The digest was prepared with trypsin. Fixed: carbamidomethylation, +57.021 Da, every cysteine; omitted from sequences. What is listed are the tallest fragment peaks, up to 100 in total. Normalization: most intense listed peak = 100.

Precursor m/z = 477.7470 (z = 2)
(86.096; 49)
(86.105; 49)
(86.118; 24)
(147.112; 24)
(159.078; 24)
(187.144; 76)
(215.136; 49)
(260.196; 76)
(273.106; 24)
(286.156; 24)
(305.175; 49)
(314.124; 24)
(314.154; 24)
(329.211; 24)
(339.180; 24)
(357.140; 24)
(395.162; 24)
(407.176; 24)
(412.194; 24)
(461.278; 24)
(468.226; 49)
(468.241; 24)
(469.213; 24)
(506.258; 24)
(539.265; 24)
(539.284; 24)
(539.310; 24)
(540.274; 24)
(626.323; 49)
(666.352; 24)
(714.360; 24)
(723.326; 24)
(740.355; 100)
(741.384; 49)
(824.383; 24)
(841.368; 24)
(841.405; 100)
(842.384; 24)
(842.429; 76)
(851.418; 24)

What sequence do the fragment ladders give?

The precursor, m/z 477.7470 with charge state 2+, has neutral mass 953.479 Da.

We read the y series from the C-terminus, starting from water plus a proton (19.018):
y1 147.112: +128.094 = K
y3 305.175: +158.063 = a gap that could be A + S, or G + T
y4 468.241: +163.066 = Y
y5 539.284: +71.043 = A
y6 626.323: +87.039 = S
y7 740.355: +114.032 = N
y8 841.405: +101.050 = T
From the last y ion up to MH+: 113.08 = L/I

Reading, N- to C-terminus: LTNSAY(158.063 Da)K (unresolved stretches are given as masses). Any L could be I.

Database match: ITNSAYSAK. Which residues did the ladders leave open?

158.063 = SA (calculated 158.069)
Its calculated mass is 953.482 Da, and the precursor gives 953.479.

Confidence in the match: 99%
Annotated peaks: 86.096 Imm-L/I | 147.112 y1 | 159.078 SA internal | 187.144 a2 | 215.136 b2 | 305.175 y3 | 412.194 y8-18^2 | 468.241 y4 | 539.284 y5 | 626.323 y6 | 723.326 y7-17 | 740.355 y7 | 824.383 y8-17 | 841.405 y8